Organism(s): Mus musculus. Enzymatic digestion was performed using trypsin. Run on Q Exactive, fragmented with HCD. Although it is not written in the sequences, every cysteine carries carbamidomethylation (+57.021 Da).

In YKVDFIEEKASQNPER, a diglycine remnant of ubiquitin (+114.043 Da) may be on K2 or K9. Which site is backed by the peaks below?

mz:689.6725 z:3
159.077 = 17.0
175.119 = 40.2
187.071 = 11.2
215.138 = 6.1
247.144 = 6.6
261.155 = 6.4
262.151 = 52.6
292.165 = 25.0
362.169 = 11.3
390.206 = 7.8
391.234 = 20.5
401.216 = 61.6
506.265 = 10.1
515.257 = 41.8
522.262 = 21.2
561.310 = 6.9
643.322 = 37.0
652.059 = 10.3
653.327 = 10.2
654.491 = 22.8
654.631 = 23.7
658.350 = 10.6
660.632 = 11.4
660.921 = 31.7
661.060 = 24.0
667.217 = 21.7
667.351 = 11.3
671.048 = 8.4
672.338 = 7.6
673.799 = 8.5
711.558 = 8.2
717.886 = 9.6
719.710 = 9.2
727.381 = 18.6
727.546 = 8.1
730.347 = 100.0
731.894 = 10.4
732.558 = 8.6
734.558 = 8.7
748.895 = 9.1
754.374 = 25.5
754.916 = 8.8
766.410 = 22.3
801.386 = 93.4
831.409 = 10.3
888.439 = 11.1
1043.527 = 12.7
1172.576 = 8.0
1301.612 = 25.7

K9, not K2, is consistent with b2 at 292.165, b6 at 766.410 and y10 at 1301.612. The peptide is YKVDFIEEK[GG]ASQNPER; the site is K9.

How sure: high, 90%
Fragment annotation:
159.077  internal AS
175.119  y1
292.165  b2
362.169  internal VDF
390.206  internal FIE
391.234  b3
401.216  y3
506.265  b4
515.257  y4
522.262  y8++
643.322  y5
653.327  b5
730.347  y6
766.410  b6
801.386  y7
888.439  y14++
1043.527  y8
1172.576  y9
1301.612  y10